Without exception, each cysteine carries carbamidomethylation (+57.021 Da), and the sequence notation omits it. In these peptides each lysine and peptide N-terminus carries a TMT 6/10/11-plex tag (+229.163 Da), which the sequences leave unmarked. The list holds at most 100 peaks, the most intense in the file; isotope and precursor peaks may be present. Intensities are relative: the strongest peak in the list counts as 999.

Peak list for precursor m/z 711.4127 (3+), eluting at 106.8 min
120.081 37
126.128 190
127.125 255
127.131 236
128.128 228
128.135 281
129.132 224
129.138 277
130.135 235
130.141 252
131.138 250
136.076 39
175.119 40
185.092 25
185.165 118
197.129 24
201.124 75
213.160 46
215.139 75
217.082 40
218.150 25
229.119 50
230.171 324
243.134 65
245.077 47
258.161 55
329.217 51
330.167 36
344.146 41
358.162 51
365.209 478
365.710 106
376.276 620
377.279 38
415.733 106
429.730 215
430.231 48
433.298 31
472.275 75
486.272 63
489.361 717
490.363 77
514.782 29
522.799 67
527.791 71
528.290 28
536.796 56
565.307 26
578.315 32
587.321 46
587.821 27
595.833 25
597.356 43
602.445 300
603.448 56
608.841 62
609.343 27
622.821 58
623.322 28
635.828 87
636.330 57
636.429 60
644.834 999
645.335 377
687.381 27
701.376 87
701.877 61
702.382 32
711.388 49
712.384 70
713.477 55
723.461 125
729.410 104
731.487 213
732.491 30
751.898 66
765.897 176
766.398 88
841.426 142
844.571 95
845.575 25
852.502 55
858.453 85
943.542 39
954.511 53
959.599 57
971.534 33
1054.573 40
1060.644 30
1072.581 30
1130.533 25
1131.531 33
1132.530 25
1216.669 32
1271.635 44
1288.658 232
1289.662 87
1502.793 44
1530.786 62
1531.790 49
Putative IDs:
  ERVDELTTDLEILK [secure]
Modified residues: only the fixed ones
Calculated monoisotopic mass: 2131.2142 Da
Precursor mass error: +1.0 ppm
Bond coverage: 11 of 13
Source protein: Dynactin subunit 1 (Dctn1, O08788)
Species: Mus musculus
Order not shown by the fragments: E1-R2, V3-D4
Labelled peaks: tag reporter (126.13) | tag reporter (127.13) | tag reporter (127.13) | tag reporter (128.13) | tag reporter (128.14) | tag reporter (129.13) | tag reporter (129.14) | tag reporter (130.14) | tag reporter (130.14) | tag reporter (131.14) | int(LT-H2O) (197.13) | int(DL-CO) (201.12) | int(LT) (215.14) | int(TD) (217.08) | int(DL) (229.12) | whole tag (230.17) | int(EL) (243.13) | int(DE) (245.08) | b2^2 (258.16) | int(TDL) (330.17) | int(VDE) (344.15) | int(DEL) (358.16) | b4^2 (365.21) | b4^2 13C (365.71) | y1 (376.28) | y1 13C (377.28) | b5^2 (429.73) | b5^2 13C (430.23) | b6^2 (486.27) | y2 (489.36) | y2 13C (490.36) | b7-H2O^2 (527.79) | b7-H2O^2 13C (528.29) | b7^2 (536.80) | b8-H2O^2 (578.32) | b8^2 (587.32) | b8^2 13C (587.82) | b3-NH3 (597.36) | y3 (602.45) | y3 13C (603.45) | b9-H2O^2 (635.83) | b9-H2O^2 13C (636.33) | b9^2 (644.83) | b9^2 13C (645.34) | b10^2 (701.38) | b10^2 13C (701.88) | b10^2 13C2 (702.38) | y4-H2O (713.48) | b4 (729.41) | y4 (731.49) | y4 13C (732.49) | b11^2 (765.90) | b11^2 13C (766.40) | b5-NH3 (841.43) | y5 (844.57) | y5 13C (845.58) | b5 (858.45) | a6 (943.54) | b6-NH3 (954.51) | y6 (959.60) | b6 (971.53) | b7-H2O (1054.57) | y7 (1060.64) | b7 (1072.58) | b9-NH3 (1271.64) | b9 (1288.66) | b9 13C (1289.66) | a11 (1502.79) | b11 (1530.79) | b11 13C (1531.79)

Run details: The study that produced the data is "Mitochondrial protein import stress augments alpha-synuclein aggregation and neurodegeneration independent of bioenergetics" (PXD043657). The sample was sourced from Mus musculus. Recorded for this sample: material: spinal cord, Triton X-100 insoluble fraction; extract: 0.5% Triton X-100 insoluble fraction. Protein cleavage by trypsin. Analysis was carried out on Orbitrap Fusion Lumos.